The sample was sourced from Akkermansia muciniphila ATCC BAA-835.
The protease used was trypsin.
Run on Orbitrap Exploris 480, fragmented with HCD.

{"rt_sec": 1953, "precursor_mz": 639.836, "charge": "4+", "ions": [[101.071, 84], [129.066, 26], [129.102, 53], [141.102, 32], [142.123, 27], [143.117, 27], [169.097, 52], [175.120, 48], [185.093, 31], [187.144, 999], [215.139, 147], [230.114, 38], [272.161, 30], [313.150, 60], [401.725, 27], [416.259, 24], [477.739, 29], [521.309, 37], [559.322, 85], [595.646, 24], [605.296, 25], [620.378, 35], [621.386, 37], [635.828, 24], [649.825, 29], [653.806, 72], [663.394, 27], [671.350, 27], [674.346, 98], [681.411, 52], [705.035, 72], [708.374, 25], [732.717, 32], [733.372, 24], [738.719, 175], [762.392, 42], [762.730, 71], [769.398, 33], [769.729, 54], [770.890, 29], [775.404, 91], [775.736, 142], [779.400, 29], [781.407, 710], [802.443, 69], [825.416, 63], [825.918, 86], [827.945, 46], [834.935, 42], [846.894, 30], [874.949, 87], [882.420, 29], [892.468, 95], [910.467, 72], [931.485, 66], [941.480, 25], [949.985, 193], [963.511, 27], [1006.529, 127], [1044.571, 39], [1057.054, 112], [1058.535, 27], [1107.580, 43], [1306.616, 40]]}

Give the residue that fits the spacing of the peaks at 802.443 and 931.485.
The observed gap, 129.042, agrees with the residue mass of glutamate (E), 129.043.

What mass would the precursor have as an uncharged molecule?
2555.315 Da [(m/z − 1.00728) × 4].

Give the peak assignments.
y1 +R: 175.120
y5: 559.322
y6 +D: 674.346
y7 +K: 802.443
y7++: 401.725
y8 +E: 931.485
y9 +I: 1044.571
y13++: 827.945
y14++ +E: 892.468
y15++ +D: 949.985
y16++ +L: 1006.529
y16+++: 671.350
y17++ +T: 1057.054
y17+++: 705.035
y18++ +T: 1107.580
y18+++: 738.719
y19+++ +A: 762.392
y20+++ +G: 781.407
b2 +TI: 215.139
b3 +G: 272.161
y15-NH3++: 941.480
a2: 187.144
GA-CO internal: 101.071
GA internal: 129.066
GAT internal: 230.114
y19+++ M+1: 762.730

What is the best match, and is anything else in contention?
  TIGATTLDEYRKYIEKDAALER - 99%

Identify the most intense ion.
Identity of m/z 187.144: a2 - the first 2 residues (TI), charge 1+, minus CO.

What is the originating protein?
Chaperone protein ClpB (clpB, B2UQD4), residues 309 to 330.